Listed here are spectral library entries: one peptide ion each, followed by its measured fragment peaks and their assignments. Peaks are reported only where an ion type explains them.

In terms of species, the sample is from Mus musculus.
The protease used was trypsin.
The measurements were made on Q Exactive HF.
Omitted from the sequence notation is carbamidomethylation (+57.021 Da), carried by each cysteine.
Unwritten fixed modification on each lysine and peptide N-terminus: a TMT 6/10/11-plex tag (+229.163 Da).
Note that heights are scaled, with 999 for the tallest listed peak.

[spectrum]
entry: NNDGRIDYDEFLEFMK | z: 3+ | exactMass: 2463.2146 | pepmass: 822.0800
(102.06,83)[imm E] (120.08,534)[imm F] (136.08,200)[imm Y] (230.17,999)[intact tag] (344.21,200)[b1] (376.28,679)[y1]
(393.71,156)[b5^2] (442.24,204)[DGRI internal] (458.26,180)[b2] (507.32,405)[y2] (507.76,440)[b7^2] (556.26,80)[b3-NH3]
(573.28,714)[b3] (630.31,101)[b4] (646.81,413)[b9^2] (654.39,489)[y3] (711.33,213)[b10^2] (769.38,156)[b5-NH3]
(783.43,270)[y4] (784.86,140)[b11^2] (841.41,91)[b12^2] (896.51,150)[y5] (905.93,130)[b13^2] (946.48,199)[y13^2]
(997.49,173)[b7-NH3] (1043.58,100)[y6] (1172.62,123)[y7]
Chance of being right: 0.99

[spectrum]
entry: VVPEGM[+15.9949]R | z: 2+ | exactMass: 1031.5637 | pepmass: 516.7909
(112.09,91)[imm R-NH3] (158.09,183)[y1-NH3] (175.12,340)[y1] (230.17,999)[intact tag] (301.24,216)[a1] (315.18,184)[y3-CH4SO]
(329.24,354)[b1] (400.31,101)[a2] (428.31,441)[b2] (484.79,489)[precursor-CH4SO^2] (541.27,134)[y5-CH4SO] (640.34,100)[y6-CH4SO]
(654.40,78)[b4] (711.42,79)[b5]
Chance of being right: 0.98

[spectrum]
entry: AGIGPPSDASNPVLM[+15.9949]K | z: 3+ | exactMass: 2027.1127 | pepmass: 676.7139
(155.08,45)[GP internal] (169.13,270)[PV-CO internal] (197.13,123)[PV internal] (230.17,284)[intact tag] (273.21,52)[a1] (300.12,42)[PSD internal]
(301.21,66)[b1] (358.23,216)[b2] (376.28,351)[y1] (397.17,124)[PPSD internal] (416.76,45)[y5^2] (443.32,221)[a3]
(459.31,307)[y2-CH4SO] (471.31,371)[b3] (523.31,146)[y2] (528.33,999)[b4] (572.40,497)[y3-CH4SO] (625.39,58)[b5]
(636.40,177)[y3] (671.47,94)[y4-CH4SO] (768.52,241)[y5-CH4SO] (809.47,46)[b7] (832.52,72)[y5] (924.50,208)[b8]
(995.54,44)[b9] (1064.56,49)[b10-H2O] (1196.62,70)[b11]
Chance of being right: 0.99

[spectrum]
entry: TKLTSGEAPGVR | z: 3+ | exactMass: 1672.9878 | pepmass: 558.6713
(112.09,71)[imm R-NH3] (155.08,185)[PG internal] (158.09,160)[y1-NH3] (175.12,524)[y1] (230.17,999)[intact tag] (254.15,98)[PGV internal]
(331.22,96)[b1] (344.74,103)[b2^2] (401.28,96)[b3^2] (411.24,312)[y4-NH3] (428.26,209)[y4] (451.81,108)[b4^2]
(499.30,324)[y5] (523.84,156)[b6^2] (588.36,574)[b7^2] (623.87,255)[b8^2] (672.40,78)[b9^2] (685.36,83)[y7]
(700.91,78)[b10^2] (772.40,161)[y8] (873.44,146)[y9] (986.53,131)[y10]
Chance of being right: 0.99